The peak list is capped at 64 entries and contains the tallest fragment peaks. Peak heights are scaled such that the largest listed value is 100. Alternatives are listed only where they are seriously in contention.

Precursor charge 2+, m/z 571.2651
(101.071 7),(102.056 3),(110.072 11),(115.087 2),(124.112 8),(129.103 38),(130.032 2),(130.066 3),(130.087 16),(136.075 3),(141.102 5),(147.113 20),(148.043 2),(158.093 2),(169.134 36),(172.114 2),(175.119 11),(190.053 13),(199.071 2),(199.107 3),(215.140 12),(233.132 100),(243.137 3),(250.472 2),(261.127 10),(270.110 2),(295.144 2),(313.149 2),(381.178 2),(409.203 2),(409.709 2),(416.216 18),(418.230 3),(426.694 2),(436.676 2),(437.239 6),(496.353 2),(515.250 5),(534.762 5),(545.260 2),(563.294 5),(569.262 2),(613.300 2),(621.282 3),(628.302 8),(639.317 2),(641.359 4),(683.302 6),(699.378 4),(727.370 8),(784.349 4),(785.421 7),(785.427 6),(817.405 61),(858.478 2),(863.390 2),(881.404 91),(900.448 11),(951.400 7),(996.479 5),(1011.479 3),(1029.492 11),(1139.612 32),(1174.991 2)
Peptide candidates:
#1 M[+15.9949]LPTNSTSM[+15.9949]K: 0.99
Modified residues: oxidation on M1 and oxidation on M9
Chemical formula: C45H80N12O18S2
Calculated mass: 1140.5155 Da
Error: +0.1 ppm
Matched intensity: 54%
Bonds covered: 6 of 9
Taxon: Trypanosoma brucei
Residues whose order the peaks leave open: M1-L2, S6-T7, S8-M9
Ion assignments: 129.103 is y1-H2O, 130.087 is y1-NH3, 147.113 is y1, 233.132 is a2, 261.127 is b2, 313.149 is PTN internal, 381.178 is y3, 418.230 is y4-CH4SO, 569.262 is y5, 683.302 is y6, 784.349 is y7, 817.405 is y8-CH4SO, 863.390 is y8-H2O, 881.404 is y8

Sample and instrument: Source species: Trypanosoma brucei. Peptides were produced with trypsin as the protease. The mass spectrometer used for acquisition was Q Exactive. Fragment peaks have been charge-reduced to 1+ wherever their charge could be determined.